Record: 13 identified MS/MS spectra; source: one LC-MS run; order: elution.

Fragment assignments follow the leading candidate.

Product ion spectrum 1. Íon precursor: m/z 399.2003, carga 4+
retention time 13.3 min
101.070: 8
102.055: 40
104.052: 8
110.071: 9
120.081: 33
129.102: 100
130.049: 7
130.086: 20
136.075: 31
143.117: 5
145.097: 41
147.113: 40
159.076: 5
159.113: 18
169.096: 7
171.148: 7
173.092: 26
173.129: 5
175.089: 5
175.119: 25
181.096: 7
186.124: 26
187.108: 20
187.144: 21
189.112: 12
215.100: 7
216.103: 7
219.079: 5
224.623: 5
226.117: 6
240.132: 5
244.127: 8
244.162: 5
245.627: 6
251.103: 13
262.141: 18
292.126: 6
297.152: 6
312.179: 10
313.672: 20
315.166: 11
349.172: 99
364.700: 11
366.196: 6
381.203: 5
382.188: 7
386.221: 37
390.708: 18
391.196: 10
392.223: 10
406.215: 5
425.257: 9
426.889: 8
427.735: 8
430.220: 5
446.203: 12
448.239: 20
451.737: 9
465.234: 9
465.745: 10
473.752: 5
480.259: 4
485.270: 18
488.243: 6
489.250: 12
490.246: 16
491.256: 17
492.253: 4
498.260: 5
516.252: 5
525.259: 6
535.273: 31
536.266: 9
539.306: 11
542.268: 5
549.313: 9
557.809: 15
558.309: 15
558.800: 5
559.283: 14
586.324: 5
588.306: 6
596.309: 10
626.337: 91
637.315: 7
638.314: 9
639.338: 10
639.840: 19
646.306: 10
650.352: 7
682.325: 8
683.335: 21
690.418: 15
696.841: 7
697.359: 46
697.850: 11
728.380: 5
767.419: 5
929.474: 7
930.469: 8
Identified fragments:
  147.113 y1
  262.141 y2
  349.172 y3
  175.089 y3++
  448.239 y4
  224.623 y4++
  535.273 y5
  186.124 b2
  315.166 b3
  485.270 b5
  364.700 b7++
  430.220 b8++
  930.469 b9
  129.102 y1-H2O
  130.086 y1-NH3
  244.127 y2-H2O
  646.306 y6-H2O
  169.096 b2-NH3
  297.152 b3-H2O
  446.203 int(KDMA)
  102.055 immonium E
  104.052 immonium M
Proposed peptides:
1. GKEAVKDMAESVSDK: 99%
Precursor mass error: +0.3 ppm | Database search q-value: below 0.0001

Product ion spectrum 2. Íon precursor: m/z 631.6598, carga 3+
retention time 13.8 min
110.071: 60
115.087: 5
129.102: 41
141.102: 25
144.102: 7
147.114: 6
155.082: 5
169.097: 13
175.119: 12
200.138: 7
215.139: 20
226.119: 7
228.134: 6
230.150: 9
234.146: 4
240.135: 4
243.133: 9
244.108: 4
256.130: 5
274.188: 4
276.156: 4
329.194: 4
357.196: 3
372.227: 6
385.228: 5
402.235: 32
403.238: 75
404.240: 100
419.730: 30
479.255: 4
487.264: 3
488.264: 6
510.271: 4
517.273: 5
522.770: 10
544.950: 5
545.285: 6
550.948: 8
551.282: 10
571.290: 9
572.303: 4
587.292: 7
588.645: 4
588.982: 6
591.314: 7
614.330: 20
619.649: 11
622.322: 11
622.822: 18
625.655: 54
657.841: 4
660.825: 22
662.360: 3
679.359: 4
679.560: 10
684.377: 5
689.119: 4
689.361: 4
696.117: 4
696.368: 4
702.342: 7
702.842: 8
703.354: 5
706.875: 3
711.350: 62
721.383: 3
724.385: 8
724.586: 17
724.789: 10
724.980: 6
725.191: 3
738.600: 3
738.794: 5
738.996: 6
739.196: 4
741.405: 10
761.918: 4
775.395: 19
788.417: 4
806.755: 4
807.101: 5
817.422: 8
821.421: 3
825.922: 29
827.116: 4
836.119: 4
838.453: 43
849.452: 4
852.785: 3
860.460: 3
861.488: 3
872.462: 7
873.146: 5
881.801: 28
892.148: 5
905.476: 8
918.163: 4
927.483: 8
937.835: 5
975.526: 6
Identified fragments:
  175.119 y1
  487.264 y5
  522.770 y9++
  587.292 y10++
  660.825 y11++
  711.350 y12++
  775.395 y13++
  825.922 y14++
  550.948 y14+++
  588.645 y15+++
  243.133 b2
  702.342 y12-H2O++
  702.842 y12-NH3++
  215.139 a2
  625.655 p-H2O+++
  226.119 int(GPA)
  256.130 int(PAS)
  110.071 immonium H
  551.282 y14+++ M+1
  588.982 y15+++ M+1
Proposed peptides:
1. ELTKTFETYHRGPASR: 99%
Precursor mass error: +1.9 ppm | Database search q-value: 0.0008

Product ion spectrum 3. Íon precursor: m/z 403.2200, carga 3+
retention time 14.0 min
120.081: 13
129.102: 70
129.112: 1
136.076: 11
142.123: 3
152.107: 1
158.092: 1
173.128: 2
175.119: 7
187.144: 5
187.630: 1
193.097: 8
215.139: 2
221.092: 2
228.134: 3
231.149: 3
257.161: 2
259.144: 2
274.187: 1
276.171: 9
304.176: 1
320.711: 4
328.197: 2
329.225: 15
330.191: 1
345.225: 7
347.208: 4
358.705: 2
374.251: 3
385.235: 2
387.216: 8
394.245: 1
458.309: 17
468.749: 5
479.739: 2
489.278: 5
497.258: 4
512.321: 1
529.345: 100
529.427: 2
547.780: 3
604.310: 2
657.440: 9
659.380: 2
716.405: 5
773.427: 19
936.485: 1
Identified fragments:
  175.119 y1
  374.251 y3
  187.630 y3++
  489.278 y4
  659.380 y6
  330.191 y6++
  716.405 y7
  358.705 y7++
  773.427 y8
  387.216 y8++
  936.485 y9
  468.749 y9++
  497.258 y10++
  547.780 y11++
  215.139 b2
  158.092 y1-NH3
  187.144 a2
  228.134 int(GGL)
  129.112 immonium R
  136.076 immonium Y
Proposed peptides:
1. LTGYGGGLDAKR: 99%
Precursor mass error: +2.1 ppm | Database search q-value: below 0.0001

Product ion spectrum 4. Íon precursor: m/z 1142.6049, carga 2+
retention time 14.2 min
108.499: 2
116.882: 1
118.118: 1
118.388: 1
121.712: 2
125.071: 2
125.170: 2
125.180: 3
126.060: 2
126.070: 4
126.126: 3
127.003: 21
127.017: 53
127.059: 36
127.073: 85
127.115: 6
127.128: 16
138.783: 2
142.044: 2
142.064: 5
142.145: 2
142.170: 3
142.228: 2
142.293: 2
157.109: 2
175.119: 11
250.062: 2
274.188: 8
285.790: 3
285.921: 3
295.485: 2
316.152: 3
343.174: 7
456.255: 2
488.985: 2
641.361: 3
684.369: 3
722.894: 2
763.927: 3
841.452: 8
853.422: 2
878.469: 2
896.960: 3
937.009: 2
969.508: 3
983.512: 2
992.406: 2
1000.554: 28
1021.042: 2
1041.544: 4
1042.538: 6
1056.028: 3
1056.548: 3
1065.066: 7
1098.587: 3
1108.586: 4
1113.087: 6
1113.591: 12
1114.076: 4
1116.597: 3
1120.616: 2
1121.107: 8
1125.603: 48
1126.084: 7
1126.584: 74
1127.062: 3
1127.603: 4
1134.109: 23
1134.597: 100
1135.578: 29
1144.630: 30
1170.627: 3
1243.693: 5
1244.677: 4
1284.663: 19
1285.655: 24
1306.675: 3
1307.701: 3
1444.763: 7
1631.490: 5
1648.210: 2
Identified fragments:
  175.119 y1
  1000.554 y9
  1243.693 y11
  343.174 b3
  456.255 b4
  641.361 b6
  841.452 b8
  1041.544 b10
  1284.663 b12
  157.109 y1-H2O
  983.512 y9-NH3
  1056.028 y20-NH3++
  1134.109 p-NH3++
Proposed peptides:
1. RGEIGKAEAEKDQTIQVANAR: 90%
Precursor mass error: +0.9 ppm | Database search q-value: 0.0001

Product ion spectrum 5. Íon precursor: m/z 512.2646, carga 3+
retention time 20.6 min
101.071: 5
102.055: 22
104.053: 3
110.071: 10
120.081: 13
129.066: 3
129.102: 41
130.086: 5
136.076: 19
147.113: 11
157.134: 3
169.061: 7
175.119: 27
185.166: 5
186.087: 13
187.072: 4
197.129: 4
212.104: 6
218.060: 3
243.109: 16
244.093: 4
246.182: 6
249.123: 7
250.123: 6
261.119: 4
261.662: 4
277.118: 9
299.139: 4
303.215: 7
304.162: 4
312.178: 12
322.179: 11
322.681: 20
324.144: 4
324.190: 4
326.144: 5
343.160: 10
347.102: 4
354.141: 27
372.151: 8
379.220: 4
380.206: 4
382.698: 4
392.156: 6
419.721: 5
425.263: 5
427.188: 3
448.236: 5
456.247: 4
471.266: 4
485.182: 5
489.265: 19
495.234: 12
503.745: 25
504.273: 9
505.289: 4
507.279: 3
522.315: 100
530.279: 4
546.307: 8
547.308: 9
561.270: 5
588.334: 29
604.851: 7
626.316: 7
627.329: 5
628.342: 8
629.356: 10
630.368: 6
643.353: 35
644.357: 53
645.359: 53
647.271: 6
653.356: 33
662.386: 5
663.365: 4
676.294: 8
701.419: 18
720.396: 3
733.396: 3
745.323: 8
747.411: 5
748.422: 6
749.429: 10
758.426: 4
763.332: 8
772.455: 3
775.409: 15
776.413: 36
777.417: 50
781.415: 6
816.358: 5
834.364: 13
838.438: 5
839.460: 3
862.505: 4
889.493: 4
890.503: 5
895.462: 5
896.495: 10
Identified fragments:
  147.113 y1
  246.182 y2
  489.265 y4
  588.334 y5
  701.419 y6
  772.455 y7
  561.270 b5
  676.294 b6
  763.332 b7
  834.364 b8
  129.102 y1-H2O
  130.086 y1-NH3
  745.323 b7-H2O
  816.358 b8-H2O
  102.055 immonium E
  104.053 immonium M
Proposed peptides:
1. KMTAEDSALVNEVK: 90%
Precursor mass error: +0.7 ppm | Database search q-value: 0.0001

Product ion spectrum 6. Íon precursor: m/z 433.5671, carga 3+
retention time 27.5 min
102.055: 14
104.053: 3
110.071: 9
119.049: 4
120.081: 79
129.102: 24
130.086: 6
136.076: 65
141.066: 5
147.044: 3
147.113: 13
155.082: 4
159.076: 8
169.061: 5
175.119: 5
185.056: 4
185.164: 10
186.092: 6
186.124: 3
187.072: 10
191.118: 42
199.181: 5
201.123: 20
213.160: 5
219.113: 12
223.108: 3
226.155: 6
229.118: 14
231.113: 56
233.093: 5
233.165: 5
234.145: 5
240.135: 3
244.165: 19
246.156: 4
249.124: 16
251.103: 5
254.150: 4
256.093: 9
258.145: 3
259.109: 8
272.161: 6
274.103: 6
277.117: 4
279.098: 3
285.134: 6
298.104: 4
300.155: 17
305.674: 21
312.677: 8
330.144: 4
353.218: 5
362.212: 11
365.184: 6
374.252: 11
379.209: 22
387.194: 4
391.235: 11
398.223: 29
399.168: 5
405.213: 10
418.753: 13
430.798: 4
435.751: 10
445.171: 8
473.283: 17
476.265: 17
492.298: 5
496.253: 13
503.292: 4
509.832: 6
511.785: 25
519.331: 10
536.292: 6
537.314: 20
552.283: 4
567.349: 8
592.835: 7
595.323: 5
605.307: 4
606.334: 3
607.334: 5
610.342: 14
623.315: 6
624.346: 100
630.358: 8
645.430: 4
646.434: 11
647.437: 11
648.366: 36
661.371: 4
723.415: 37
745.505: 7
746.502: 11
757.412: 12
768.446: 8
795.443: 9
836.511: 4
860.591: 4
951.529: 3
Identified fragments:
  147.113 y1
  374.252 y3
  537.314 y4
  624.346 y5
  312.677 y5++
  723.415 y6
  362.212 y6++
  418.753 y7++
  951.529 y8
  476.265 y8++
  511.785 y9++
  277.117 b2
  129.102 y1-H2O
  130.086 y1-NH3
  606.334 y5-H2O
  259.109 b2-H2O
  330.144 b3-H2O
  445.171 b4-H2O
  102.055 a1
  249.124 a2
  300.155 int(ADL)
  120.081 immonium F
  136.076 immonium Y
Proposed peptides:
1. EFADLVSYARK: 90%
Precursor mass error: +9.9 ppm | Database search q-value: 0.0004

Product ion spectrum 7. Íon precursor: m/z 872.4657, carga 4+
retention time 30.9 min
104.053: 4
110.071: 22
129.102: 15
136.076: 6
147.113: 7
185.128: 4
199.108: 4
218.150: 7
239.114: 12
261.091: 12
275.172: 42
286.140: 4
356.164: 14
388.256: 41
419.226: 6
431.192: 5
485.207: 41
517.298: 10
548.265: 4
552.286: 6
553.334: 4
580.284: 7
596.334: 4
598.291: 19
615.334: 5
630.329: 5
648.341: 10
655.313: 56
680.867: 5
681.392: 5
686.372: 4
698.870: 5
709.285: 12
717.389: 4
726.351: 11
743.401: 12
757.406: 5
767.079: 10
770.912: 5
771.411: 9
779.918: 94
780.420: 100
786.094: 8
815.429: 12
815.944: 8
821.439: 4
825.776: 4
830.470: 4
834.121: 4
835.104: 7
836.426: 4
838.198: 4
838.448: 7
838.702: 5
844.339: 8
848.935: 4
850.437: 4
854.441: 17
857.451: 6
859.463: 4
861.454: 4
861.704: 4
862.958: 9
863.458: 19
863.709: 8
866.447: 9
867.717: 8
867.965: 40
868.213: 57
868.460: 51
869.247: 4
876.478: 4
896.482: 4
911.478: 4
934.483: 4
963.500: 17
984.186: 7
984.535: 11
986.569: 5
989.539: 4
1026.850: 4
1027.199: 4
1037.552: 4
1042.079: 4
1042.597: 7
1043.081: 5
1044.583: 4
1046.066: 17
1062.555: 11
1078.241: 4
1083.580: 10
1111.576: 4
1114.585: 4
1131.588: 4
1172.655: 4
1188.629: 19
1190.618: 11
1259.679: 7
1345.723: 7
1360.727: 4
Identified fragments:
  615.334 y5
  686.372 y6
  757.406 y7
  984.535 y9
  1131.588 y10
  1188.629 y11
  1259.679 y12
  630.329 y12++
  698.870 y13++
  848.935 y16++
  984.186 y28+++
  1083.580 y31+++
  838.198 y32++++
  239.114 b2
  1046.066 b20++
  1114.585 b21++
  743.401 b21+++
  767.079 b22+++
  786.094 b23+++
  835.104 b24+++
  934.483 b27+++
  854.441 y8-NH3
  1037.552 b20-NH3++
  867.965 p-H2O++++
  868.213 p-NH3++++
  110.071 immonium H
  838.448 y32++++ M+1
  838.702 y32++++ M+2
  868.460 p-NH3++++ M+1
Proposed peptides:
1. HTGLKTLTEIAGIRPSDSVNHAGFLNAAHVGFR: 90%
Precursor mass error: +1.6 ppm | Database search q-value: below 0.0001

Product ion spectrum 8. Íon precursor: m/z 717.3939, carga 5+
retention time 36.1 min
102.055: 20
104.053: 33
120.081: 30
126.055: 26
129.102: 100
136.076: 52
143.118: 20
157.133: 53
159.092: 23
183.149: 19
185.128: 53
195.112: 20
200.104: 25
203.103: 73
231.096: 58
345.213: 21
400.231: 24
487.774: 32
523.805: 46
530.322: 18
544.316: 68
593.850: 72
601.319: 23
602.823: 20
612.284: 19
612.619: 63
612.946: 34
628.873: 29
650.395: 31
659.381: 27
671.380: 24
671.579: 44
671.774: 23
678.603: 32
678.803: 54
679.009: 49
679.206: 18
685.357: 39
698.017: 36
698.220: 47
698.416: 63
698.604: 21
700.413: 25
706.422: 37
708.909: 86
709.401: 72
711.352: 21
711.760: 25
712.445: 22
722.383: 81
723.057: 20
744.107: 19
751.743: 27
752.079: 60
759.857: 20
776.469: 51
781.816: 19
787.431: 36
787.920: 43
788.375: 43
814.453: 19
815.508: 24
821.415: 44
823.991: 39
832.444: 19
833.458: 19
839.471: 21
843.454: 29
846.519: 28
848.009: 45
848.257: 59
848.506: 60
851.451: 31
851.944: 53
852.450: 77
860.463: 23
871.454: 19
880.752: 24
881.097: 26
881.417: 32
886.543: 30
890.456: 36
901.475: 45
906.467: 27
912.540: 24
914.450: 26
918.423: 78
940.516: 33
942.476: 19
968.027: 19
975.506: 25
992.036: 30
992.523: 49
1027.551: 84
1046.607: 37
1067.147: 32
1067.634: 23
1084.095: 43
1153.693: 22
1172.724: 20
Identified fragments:
  815.508 y7
  886.543 y8
  1153.693 y11
  940.516 y19++
  992.036 y20++
  1027.551 y21++
  685.357 y21+++
  1084.095 y22++
  723.057 y22+++
  671.380 y33^5
  231.096 b2
  890.456 b8
  602.823 b11++
  708.909 b13++
  852.450 b16++
  129.102 y1-H2O
  698.416 y6-H2O
  843.454 b16-H2O++
  203.103 a2
  102.055 immonium E
  120.081 immonium F
  671.579 y33^5 M+1
  671.774 y33^5 M+2
Proposed peptides:
1. TEPSLKHPSLNIVIACGGTGGHLFPGIAVAQELKK: 90%
Precursor mass error: -1.7 ppm | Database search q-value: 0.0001

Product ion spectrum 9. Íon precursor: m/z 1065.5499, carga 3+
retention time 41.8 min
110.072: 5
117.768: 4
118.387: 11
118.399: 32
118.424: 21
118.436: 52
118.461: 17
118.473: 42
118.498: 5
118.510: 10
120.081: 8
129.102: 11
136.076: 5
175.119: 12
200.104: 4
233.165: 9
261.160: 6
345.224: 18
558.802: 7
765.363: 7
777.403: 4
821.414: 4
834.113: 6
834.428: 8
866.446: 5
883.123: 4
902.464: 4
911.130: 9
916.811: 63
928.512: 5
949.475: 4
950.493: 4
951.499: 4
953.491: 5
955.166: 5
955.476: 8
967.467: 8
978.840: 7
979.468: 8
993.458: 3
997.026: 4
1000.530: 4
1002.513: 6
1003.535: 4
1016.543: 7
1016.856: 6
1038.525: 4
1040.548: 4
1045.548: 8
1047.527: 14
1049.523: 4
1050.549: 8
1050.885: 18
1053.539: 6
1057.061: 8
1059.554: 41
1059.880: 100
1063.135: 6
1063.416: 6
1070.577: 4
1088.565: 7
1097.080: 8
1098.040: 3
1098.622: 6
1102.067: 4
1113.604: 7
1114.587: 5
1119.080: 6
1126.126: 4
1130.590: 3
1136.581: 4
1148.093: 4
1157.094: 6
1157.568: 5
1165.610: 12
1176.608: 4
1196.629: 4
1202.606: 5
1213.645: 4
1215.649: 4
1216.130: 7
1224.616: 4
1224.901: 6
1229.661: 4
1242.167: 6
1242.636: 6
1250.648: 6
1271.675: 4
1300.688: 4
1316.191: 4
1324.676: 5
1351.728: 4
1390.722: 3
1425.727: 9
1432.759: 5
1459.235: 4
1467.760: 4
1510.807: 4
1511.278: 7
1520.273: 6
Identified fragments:
  175.119 y1
  345.224 y3
  765.363 y7
  993.458 y9
  953.491 y17++
  997.026 y18++
  1053.539 y19++
  1097.080 y20++
  1165.610 y21++
  1250.648 y23++
  1467.760 y27++
  978.840 y27+++
  261.160 b2
  1002.513 b9
  1202.606 b11
  1390.722 b13
  1215.649 b22++
  1425.727 b26++
  1088.565 y20-NH3++
  1157.094 y21-NH3++
  1213.645 y22-NH3++
  1242.167 y23-NH3++
  1459.235 y27-NH3++
  950.493 b18-NH3++
  233.165 a2
  1059.554 p-H2O+++
  1059.880 p-NH3+++
  110.072 immonium H
  120.081 immonium F
Proposed peptides:
1. FLADTFGLHSLSTGSLLRREVESCTELGR: 90%
Precursor mass error: +2.8 ppm | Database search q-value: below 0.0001

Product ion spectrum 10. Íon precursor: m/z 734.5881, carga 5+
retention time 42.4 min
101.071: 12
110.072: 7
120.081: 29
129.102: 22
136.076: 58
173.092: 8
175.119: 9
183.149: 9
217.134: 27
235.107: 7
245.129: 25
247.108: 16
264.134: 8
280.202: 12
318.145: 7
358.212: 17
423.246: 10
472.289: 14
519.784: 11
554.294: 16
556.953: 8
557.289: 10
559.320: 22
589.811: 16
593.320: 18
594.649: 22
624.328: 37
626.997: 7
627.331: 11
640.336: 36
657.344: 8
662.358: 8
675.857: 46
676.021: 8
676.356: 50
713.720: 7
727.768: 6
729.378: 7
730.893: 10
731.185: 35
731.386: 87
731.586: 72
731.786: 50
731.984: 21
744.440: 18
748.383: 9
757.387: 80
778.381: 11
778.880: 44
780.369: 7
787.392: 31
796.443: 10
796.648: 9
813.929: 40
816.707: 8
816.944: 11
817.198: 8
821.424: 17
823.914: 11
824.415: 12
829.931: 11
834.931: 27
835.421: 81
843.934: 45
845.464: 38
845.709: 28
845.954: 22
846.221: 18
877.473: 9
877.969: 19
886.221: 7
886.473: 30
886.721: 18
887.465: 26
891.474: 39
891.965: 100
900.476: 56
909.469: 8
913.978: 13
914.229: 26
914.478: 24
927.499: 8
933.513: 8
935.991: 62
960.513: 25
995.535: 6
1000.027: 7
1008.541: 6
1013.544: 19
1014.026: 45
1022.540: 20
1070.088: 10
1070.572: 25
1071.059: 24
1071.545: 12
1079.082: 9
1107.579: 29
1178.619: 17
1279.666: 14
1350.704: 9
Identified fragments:
  175.119 y1
  472.289 y4
  559.320 y5
  744.440 y7
  423.246 y8++
  960.513 y9
  1107.579 y10
  554.294 y10++
  1178.619 y11
  589.811 y11++
  1279.666 y12
  640.336 y12++
  1350.704 y13
  675.857 y13++
  757.387 y14++
  813.929 y15++
  887.465 y16++
  935.991 y17++
  624.328 y17+++
  358.212 y3-NH3
  748.383 y14-H2O++
  247.108 a2
  101.071 immonium Q
  120.081 immonium F
  136.076 immonium Y
  676.356 y13++ M+1
Proposed peptides:
1. [-17.0265]-QYDAIRDGARPTGTSILPFLYATAFDTGKSPVTR: 90%
Precursor mass error: +11.1 ppm | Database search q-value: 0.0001

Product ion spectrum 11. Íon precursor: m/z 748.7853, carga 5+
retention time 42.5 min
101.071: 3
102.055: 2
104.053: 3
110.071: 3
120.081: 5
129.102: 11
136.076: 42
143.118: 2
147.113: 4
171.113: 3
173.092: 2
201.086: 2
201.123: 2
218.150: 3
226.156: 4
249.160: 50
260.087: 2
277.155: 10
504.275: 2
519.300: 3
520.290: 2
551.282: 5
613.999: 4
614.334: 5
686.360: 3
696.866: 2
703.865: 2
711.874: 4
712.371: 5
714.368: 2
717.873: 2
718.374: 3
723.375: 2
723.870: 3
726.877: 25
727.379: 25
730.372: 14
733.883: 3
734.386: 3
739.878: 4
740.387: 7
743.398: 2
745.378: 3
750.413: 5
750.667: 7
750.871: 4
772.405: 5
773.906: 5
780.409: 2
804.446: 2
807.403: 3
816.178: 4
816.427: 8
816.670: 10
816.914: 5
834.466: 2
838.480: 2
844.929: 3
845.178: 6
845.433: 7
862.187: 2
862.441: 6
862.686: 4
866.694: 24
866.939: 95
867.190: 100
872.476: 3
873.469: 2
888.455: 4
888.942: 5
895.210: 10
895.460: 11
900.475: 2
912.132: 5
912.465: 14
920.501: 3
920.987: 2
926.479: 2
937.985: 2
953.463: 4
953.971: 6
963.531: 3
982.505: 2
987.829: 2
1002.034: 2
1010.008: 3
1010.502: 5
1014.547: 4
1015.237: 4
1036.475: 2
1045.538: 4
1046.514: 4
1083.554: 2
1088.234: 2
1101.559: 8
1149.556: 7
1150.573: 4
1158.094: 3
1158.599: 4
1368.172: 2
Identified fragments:
  147.113 y1
  218.150 y2
  504.275 y5
  730.372 y7
  686.360 y13++
  750.871 y14++
  807.403 y15++
  888.942 y16++
  953.463 y17++
  1010.008 y18++
  1045.538 y19++
  1158.094 y21++
  772.405 y21+++
  1014.547 y27+++
  277.155 b2
  982.505 b17++
  129.102 y1-H2O
  201.123 y2-NH3
  712.371 y7-H2O
  816.914 b14-H2O++
  249.160 a2
  745.378 p-NH3^5
  260.087 int(SDG)
  101.071 immonium Q
  102.055 immonium E
  136.076 immonium Y
  953.971 y17++ M+1
  1010.502 y18++ M+1
  1158.599 y21++ M+1
Proposed peptides:
1. YISDGYTLERNLPKALEYLEIARDADPESQAAK: 90%
Precursor mass error: +4.3 ppm | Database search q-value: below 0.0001

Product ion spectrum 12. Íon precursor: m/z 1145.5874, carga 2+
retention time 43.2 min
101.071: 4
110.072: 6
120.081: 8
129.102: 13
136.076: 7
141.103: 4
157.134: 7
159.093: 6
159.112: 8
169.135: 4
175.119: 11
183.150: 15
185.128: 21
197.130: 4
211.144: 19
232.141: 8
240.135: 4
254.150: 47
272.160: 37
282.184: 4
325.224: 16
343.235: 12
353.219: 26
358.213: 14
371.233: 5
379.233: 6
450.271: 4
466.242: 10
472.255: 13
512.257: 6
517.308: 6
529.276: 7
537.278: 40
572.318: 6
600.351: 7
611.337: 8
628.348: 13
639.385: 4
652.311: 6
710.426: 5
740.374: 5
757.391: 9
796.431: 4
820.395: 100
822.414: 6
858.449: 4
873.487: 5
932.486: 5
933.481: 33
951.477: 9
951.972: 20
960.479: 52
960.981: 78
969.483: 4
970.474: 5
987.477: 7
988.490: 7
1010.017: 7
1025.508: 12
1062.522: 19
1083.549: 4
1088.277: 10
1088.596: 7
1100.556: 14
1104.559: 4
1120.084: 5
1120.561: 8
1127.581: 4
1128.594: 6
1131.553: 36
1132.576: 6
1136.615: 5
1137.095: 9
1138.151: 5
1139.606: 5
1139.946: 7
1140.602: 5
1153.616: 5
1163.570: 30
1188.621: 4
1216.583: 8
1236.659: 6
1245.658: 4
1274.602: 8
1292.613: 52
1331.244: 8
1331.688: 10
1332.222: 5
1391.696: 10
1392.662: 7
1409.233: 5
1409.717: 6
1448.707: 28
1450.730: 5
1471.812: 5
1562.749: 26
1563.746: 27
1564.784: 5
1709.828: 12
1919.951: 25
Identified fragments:
  175.119 y1
  232.141 y2
  466.242 y4
  537.278 y5
  652.311 y6
  820.395 y8
  933.481 y9
  1062.522 y10
  1163.570 y11
  1292.613 y12
  1448.707 y14
  1562.749 y15
  1709.828 y16
  1919.951 y18
  960.479 y18++
  1010.017 y19++
  185.128 b2
  272.160 b3
  371.233 b4
  1274.602 y12-H2O
  951.477 y18-H2O++
  951.972 y18-NH3++
  254.150 b3-H2O
  353.219 b4-H2O
  450.271 b5-H2O
  710.426 b7-H2O
  157.134 a2
  343.235 a4
  169.135 int(VP-CO)
  183.150 int(PL-CO)
  197.130 int(VP)
  211.144 int(PL)
  282.184 int(LPA)
  358.213 int(PLF)
  472.255 int(PLFN)
  529.276 int(PLFNG)
  628.348 int(PLFNGV)
  120.081 immonium F
  960.981 y18++ M+1
  1563.746 y15 M+1
Proposed peptides:
1. LASVPLFNGVETELPADASFGR: 99%
Precursor mass error: -1.7 ppm | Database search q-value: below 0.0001

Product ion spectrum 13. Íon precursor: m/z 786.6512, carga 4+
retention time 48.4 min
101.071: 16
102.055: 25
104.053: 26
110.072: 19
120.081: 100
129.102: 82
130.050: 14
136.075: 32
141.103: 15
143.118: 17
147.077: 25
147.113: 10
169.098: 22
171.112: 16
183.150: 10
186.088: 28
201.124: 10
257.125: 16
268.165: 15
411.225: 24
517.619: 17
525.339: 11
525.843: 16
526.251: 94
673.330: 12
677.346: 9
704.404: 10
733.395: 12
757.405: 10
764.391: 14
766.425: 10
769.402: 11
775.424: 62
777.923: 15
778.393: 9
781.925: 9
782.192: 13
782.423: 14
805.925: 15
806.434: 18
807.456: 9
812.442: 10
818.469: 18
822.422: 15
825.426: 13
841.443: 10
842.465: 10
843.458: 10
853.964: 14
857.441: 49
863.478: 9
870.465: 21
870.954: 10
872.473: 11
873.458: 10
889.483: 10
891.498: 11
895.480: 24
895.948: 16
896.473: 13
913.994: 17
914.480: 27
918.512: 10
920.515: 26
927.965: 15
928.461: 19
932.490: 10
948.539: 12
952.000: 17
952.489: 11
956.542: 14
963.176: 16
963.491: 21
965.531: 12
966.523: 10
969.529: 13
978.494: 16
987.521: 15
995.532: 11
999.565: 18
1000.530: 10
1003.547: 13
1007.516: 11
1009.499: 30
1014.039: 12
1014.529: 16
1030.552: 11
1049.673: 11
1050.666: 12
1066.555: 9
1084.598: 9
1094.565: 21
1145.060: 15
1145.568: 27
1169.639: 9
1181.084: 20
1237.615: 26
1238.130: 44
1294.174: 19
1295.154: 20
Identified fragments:
  147.113 y1
  805.925 y14++
  870.465 y15++
  927.965 y16++
  1009.499 y17++
  673.330 y17+++
  1094.565 y19++
  1145.060 y20++
  186.088 b2
  257.125 b3
  129.102 y1-H2O
  101.071 immonium Q
  102.055 immonium E
  104.053 immonium M
  120.081 immonium F
  136.075 immonium Y
  928.461 y16++ M+1
  1145.568 y20++ M+1
Proposed peptides:
1. NAAPGIMSLTGIYDEGSFQMLMRGLSQKK: 90%
Precursor mass error: +4.6 ppm | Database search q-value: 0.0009

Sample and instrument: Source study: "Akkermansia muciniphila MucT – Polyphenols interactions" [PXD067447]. The biological material was derived from Akkermansia muciniphila ATCC BAA-835. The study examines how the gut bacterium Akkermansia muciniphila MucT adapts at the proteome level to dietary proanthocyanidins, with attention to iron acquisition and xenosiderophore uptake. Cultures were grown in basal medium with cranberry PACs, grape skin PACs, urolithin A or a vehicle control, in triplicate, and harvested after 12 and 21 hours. Experimental condition: strain: MucT (ATCC BAA-835); material: cells; medium: basal medium; treatment: vehicle control; time: 21 h. The protein sample was treated with trypsin for digestion. Spectra from Orbitrap Exploris 480, fragmentation method HCD.